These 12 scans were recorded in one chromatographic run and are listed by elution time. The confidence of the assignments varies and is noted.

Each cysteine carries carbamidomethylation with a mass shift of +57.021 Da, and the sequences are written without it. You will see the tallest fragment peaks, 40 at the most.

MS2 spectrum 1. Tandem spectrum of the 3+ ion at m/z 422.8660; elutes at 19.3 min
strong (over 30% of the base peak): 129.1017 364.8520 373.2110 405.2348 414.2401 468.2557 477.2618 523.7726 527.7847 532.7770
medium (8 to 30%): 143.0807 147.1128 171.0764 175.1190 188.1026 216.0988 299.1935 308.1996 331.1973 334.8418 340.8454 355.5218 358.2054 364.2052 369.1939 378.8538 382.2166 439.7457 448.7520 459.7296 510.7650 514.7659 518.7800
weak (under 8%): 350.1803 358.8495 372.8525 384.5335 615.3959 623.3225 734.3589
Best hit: NTGS[+79.9663]PDRKPSK
Reliability: 99%
Annotated peaks:
mz,ion
129.10,y1-H2O
147.11,y1
188.10,a2
216.10,b2
299.19,y5-H2O(2+)
308.20,y5(2+)
331.20,y3
405.23,y7-H2O(2+)
414.24,y7(2+)
448.75,y8-H3PO4(2+)
477.26,y9-H3PO4(2+)
527.78,y10-H3PO4(2+)
615.40,y5

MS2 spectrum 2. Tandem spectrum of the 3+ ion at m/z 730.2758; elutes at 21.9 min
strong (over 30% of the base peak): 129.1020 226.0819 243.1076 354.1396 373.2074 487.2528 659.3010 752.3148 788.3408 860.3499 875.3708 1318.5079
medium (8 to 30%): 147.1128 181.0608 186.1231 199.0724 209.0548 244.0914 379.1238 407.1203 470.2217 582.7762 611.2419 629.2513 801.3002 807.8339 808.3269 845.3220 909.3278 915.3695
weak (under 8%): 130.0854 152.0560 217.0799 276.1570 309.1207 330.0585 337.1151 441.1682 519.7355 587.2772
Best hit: ENQSEGKGSDS[+79.9663]DSEGDNPEK
Reliability: 55%
Other contenders: ENQSEGKGS[+79.9663]DSDSEGDNPEK, 45%
The fragments leave the site open.
Annotated peaks (first sequence):
mz,ion
129.10,y1-H2O
130.09,y1-NH3
147.11,y1
186.12,internal-GK
199.07,internal-SE-H2O
217.08,internal-SE
226.08,b2-H2O
243.11,internal-NQ
244.09,b2
276.16,y2
354.14,b3-H2O
373.21,y3
441.17,b4-H2O
470.22,y4-NH3
487.25,y4
659.30,y6
752.31,y15-H3PO4(2+)
788.34,y7
801.30,y15(2+)
860.35,y17-H3PO4(2+)
875.37,y8
909.33,y17(2+)
1318.51,y13-H3PO4

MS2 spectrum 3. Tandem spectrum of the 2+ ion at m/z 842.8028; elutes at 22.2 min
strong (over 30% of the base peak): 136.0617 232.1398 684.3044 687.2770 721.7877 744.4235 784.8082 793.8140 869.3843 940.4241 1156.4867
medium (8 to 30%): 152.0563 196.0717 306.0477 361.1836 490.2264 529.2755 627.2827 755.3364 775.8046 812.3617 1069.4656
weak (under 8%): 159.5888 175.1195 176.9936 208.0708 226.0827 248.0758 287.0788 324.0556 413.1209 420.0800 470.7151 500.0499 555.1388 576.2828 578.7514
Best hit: GSS[+79.9663]GCSEAGGAGHEEGR
Reliability: 95%
Annotated peaks:
mz,ion
175.12,y1
232.14,y2
361.18,y3
470.72,y10(2+)
490.23,y4
578.75,y12(2+)
627.28,y5
684.30,y6
687.28,y14(2+)
721.79,y15-H3PO4(2+)
755.34,y7
793.81,prec-H3PO4(2+)
812.36,y8
869.38,y9
940.42,y10
1069.47,y11
1156.49,y12

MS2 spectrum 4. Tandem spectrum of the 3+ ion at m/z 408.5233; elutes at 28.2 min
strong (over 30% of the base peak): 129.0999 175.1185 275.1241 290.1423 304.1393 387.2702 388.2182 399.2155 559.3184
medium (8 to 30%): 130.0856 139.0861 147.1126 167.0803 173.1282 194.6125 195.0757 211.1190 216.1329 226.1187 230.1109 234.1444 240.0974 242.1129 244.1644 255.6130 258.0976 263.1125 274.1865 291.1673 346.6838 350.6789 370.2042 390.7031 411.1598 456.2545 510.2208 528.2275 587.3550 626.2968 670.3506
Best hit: HHPSS[+79.9663]PLPGSK
Reliability: 80%
Other contenders: HHPS[+79.9663]SPLPGSK, 20%
The fragments leave the site open.
Annotated peaks (first sequence):
mz,ion
130.09,y1-NH3
147.11,y1
194.61,y4(2+)
216.13,y2-H2O
230.11,b4(2+)
234.14,y2
242.11,internal-PGS
275.12,b2
291.17,y3
370.20,y4-H2O
388.22,y4
528.23,b5-H3PO4

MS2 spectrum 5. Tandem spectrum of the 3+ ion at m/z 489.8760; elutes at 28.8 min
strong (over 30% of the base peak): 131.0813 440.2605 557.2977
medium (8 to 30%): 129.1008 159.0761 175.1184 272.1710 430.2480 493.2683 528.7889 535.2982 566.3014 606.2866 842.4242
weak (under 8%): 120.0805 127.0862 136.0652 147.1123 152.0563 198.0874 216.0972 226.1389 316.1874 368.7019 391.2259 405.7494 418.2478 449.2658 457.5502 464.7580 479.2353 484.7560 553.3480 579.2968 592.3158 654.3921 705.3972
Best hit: SAGAGS[+79.9663]PARPPS[+79.9663]PR
Reliability: 90%
Annotated peaks:
mz,ion
131.08,a2
159.08,b2
175.12,y1
198.09,b3-H2O
216.10,b3
272.17,y2
430.25,y8-H3PO4(2+)
479.24,y8(2+)
535.30,y5-H3PO4
606.29,y12-H3PO4(2+)

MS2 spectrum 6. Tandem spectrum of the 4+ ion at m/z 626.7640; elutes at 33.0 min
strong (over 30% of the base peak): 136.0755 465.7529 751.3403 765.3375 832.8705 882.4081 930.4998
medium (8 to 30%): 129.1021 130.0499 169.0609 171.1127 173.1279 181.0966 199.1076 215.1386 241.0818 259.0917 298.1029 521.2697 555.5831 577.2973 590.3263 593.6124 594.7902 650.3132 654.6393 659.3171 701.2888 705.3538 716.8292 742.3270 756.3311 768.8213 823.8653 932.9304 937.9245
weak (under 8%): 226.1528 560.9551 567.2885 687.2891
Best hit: EGEEPTVYS[+79.9663]DEEEPKDESARK
Reliability: 99%
Annotated peaks:
mz,ion
129.10,y1-H2O
136.08,imm Y
169.06,b2-H2O
171.11,internal-PT-CO
181.10,internal-PT-H2O
199.11,internal-PT
226.15,internal-PK
241.08,internal-EE-H2O
259.09,internal-EE
298.10,b3-H2O
465.75,y8(2+)
521.27,y9-H2O(2+)
590.33,y5
594.79,y10(2+)
650.31,y11-H2O(2+)
659.32,y11(2+)
705.35,y6
716.83,y12(2+)
742.33,b7
751.34,y13-H3PO4(2+)
832.87,y14-H3PO4(2+)
882.41,y15-H3PO4(2+)
930.50,y8
932.93,y16-H3PO4(2+)

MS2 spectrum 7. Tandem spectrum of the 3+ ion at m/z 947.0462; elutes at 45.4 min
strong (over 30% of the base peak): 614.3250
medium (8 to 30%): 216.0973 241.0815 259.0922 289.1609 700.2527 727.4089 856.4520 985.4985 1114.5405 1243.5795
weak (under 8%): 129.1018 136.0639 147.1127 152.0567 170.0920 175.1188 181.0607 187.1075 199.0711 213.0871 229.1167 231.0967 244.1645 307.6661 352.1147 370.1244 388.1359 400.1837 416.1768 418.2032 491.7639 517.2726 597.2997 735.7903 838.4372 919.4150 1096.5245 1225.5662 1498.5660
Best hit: SQTTTERDS[+79.9663]DT[+79.9663]DVEEEELPVENR
Reliability: 65%
Other contenders: SQT[+79.9663]TTERDS[+79.9663]DTDVEEEELPVENR, 5%; SQTT[+79.9663]TERDS[+79.9663]DTDVEEEELPVENR, 5%
The fragments leave the site open.
Annotated peaks (first sequence):
mz,ion
175.12,y1
199.07,b2-NH3
213.09,internal-TE-H2O
216.10,b2
229.12,internal-VE
231.10,internal-TE
241.08,internal-EE-H2O
259.09,internal-EE
289.16,y2
307.67,y5(2+)
370.12,internal-EEE-H2O
388.14,internal-EEE
400.18,b4-H2O
418.20,y3
517.27,y4
597.30,y5-NH3
614.33,y5
700.25,b12-H3PO4(2+)
727.41,y6
838.44,y7-H2O
856.45,y7
919.42,b8
985.50,y8
1096.52,y9-H2O
1114.54,y9
1225.57,y10-H2O
1243.58,y10
1498.57,b13-H3PO4

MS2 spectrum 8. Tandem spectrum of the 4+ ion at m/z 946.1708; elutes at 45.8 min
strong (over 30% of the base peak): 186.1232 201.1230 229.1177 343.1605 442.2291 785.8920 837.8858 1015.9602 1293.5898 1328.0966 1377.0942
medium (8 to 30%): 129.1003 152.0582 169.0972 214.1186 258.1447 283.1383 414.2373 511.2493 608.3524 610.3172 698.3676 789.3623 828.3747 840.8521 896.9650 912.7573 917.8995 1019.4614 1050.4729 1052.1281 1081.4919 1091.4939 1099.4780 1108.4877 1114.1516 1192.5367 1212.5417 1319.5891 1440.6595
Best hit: DINVSVGSQQPDTKDS[+79.9663]PVCPHFTTNGNENSSIEK
Reliability: 80%
Annotated peaks:
mz,ion
129.10,y1-H2O
186.12,internal-NV-CO
201.12,a2
214.12,internal-NV
229.12,b2
258.14,y2-H2O
343.16,b3
414.24,a4
442.23,b4
511.25,b5-H2O
610.32,b6-H2O
789.36,y14(2+)
837.89,y15(2+)
917.90,y16(2+)
1015.96,y18(2+)
1050.47,y19-H3PO4(2+)
1091.49,y10
1114.15,y30(3+)
1192.54,y11
1293.59,y12
1440.66,y13

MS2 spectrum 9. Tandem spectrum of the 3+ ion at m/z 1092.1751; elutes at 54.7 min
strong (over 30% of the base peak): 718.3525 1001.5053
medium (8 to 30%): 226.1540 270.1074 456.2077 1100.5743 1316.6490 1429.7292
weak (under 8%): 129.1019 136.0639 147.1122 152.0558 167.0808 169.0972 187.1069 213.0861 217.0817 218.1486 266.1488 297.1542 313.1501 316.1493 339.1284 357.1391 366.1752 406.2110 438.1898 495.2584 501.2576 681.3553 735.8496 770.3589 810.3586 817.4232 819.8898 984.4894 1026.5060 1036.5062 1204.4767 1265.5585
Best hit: VSGPDPKPGSNCS[+79.9663]PAQSVLSEVPSVPTNGMAK
Reliability: 75%
Other contenders: VSGPDPKPGSNCSPAQS[+79.9663]VLSEVPSVPTNGMAK, 10%
The fragments leave the site open.
Annotated peaks (first sequence):
mz,ion
129.10,y1-H2O
147.11,y1
169.10,b2-H2O
187.11,b2
213.09,internal-PD
217.08,internal-SE
218.15,y2
226.15,internal-PK
270.11,internal-GPD
297.15,internal-PAQ
313.15,internal-PTN
316.15,internal-SEV
357.14,internal-SGPD
406.21,y4
456.21,b5
501.26,y10(2+)
681.36,b7
718.35,y7
817.42,y8
984.49,y10-NH3
1001.51,y10
1036.51,b11
1100.57,y11
1265.56,b13-H3PO4
1316.65,y13
1429.73,y14

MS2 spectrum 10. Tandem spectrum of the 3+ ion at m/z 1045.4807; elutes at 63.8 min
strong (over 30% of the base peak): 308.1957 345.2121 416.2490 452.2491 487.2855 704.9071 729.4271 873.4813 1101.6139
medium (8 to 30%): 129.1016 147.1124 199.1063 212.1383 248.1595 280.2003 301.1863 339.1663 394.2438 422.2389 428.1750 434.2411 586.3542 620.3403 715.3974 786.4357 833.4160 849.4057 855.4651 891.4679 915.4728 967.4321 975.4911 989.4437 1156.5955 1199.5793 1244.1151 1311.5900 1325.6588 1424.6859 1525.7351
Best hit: GSPPLPAGPVPSQDITLS[+79.9663]S[+79.9663]EEEAEVAAPTK
Reliability: 40%
Other contenders: GSPPLPAGPVPSQDIT[+79.9663]LSS[+79.9663]EEEAEVAAPTK, 20%; GSPPLPAGPVPSQDIT[+79.9663]LS[+79.9663]SEEEAEVAAPTK, 15%; GSPPLPAGPVPS[+79.9663]QDITLS[+79.9663]SEEEAEVAAPTK, 10%
The fragments leave the site open.
Annotated peaks (first sequence):
mz,ion
129.10,y1-H2O
147.11,y1
199.11,internal-PT
248.16,y2
308.20,internal-PPL
339.17,b4
345.21,y3
416.25,y4
422.24,internal-PAGPV
428.18,internal-PSQD
434.24,b5-H2O
452.25,b5
487.29,y5
586.35,y6
620.34,b7
715.40,y7
786.44,y8
855.47,b10-H2O
873.48,b10
915.47,y9

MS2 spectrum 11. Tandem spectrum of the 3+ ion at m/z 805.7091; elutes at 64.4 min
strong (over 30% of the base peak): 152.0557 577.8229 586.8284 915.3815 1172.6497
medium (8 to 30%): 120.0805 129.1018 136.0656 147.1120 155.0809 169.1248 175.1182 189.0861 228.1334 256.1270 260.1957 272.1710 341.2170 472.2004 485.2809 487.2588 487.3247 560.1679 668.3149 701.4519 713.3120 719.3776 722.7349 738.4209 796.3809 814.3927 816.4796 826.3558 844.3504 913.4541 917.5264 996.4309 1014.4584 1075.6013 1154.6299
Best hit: STSDGS[+79.9663]PVMAVMPGTTDTIQVLK
Reliability: 80%
Other contenders: STS[+79.9663]DGSPVMAVMPGTTDTIQVLK, 15%
The fragments leave the site open.
Annotated peaks (first sequence):
mz,ion
129.10,y1-H2O
147.11,y1
155.08,internal-PG
189.09,b2
228.13,internal-QV
256.13,internal-PGT
260.20,y2
341.22,internal-IQV
472.20,internal-PGTTD
487.32,y4
577.82,y11-H2O(2+)
586.83,y11(2+)
701.45,y6
713.31,b8-H3PO4
816.48,y7
844.35,b9-H3PO4
915.38,b10-H3PO4
917.53,y8
1014.46,b11-H3PO4
1075.60,y10
1154.63,y11-H2O
1172.65,y11

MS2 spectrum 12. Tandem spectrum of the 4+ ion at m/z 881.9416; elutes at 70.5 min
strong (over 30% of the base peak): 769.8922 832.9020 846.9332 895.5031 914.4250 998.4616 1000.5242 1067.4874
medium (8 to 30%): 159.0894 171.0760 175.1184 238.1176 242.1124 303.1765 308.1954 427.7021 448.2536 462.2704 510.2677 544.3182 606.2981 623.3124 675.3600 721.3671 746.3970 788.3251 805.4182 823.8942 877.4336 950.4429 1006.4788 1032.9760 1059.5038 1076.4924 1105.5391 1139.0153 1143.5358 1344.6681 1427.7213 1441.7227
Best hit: AAGQVT[+79.9663]PPTPPQTAQPPLPGPPPAAVEMAMQIQR
Reliability: 70%
Other contenders: AAGQVTPPT[+79.9663]PPQTAQPPLPGPPPAAVEMAMQIQR, 15%
The fragments leave the site open.
Annotated peaks (first sequence):
mz,ion
175.12,y1
303.18,y2
308.20,internal-PPL
462.27,internal-PPLPG
510.27,b6-H3PO4
544.32,y4
623.31,internal-PPQTAQ
675.36,y5
721.37,y13(2+)
746.40,y6
769.89,y14(2+)
805.42,b9-H3PO4
846.93,y16(2+)
877.43,y7
1000.52,y19(2+)
1006.48,y8
1105.54,y9
1344.67,y12
1427.72,b15-H3PO4
1441.72,y13

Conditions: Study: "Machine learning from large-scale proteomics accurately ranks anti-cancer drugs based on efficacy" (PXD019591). In terms of species, the sample is from Homo sapiens. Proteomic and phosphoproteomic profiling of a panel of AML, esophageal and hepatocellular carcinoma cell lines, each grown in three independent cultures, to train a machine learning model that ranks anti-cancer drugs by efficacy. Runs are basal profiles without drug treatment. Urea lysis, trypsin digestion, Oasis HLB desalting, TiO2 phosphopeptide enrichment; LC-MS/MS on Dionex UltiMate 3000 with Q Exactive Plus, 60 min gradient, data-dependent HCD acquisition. The sample: material: cancer cell line. Enzyme: trypsin. Spectra were acquired on Q Exactive Plus.